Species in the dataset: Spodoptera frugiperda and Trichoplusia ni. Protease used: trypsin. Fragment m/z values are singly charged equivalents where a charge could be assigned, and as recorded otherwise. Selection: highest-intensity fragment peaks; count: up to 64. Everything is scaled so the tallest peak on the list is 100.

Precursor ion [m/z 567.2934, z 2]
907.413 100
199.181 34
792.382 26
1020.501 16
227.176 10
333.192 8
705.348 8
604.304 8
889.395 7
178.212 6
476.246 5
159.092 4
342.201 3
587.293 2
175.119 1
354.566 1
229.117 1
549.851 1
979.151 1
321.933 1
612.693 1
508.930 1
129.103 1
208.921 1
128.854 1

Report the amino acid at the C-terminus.
The residue is arginine (R).

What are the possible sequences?
LLDSTQTAER [99%]

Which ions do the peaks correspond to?
175.119 y1; 476.246 y4; 604.304 y5; 705.348 y6; 792.382 y7; 907.413 y8; 1020.501 y9; 227.176 b2; 342.201 b3; 889.395 y8-H2O; 199.181 a2; 229.117 int LD